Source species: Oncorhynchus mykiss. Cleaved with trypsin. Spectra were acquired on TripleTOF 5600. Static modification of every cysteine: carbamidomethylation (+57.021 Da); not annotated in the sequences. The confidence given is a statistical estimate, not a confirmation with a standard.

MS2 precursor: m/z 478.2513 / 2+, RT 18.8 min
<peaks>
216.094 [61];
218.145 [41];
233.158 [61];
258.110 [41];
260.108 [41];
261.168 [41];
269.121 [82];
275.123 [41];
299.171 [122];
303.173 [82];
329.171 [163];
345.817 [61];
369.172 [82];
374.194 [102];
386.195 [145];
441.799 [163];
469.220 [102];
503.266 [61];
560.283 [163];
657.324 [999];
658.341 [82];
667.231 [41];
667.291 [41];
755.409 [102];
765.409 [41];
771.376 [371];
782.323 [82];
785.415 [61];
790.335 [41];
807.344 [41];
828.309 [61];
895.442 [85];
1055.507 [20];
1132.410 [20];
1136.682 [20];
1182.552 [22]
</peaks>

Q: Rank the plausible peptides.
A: {"ALNPGEAQR": "near certain"}

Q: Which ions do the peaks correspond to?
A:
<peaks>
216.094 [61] ?;
218.145 [41] ?;
233.158 [61] ?;
258.110 [41] int. GEA;
260.108 [41] ?;
261.168 [41] ?;
269.121 [82] ?;
275.123 [41] ?;
299.171 [122] b3;
303.173 [82] y2;
329.171 [163] y6²⁺;
345.817 [61] ?;
369.172 [82] ?;
374.194 [102] ?;
386.195 [145] y7²⁺;
441.799 [163] ?;
469.220 [102] ?;
503.266 [61] y4;
560.283 [163] y5;
657.324 [999] y6;
658.341 [82] ?;
667.231 [41] ?;
667.291 [41] ?;
755.409 [102] ?;
765.409 [41] ?;
771.376 [371] y7;
782.323 [82] ?;
785.415 [61] ?;
790.335 [41] ?;
807.344 [41] ?;
828.309 [61] ?;
895.442 [85] ?;
1055.507 [20] ?;
1132.410 [20] ?;
1136.682 [20] ?;
1182.552 [22] ?
</peaks>

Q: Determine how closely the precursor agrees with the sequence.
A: Calculated m/z: 478.2514; error: -0.3 ppm.

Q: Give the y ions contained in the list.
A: y2, y4, y5, y6 and y7.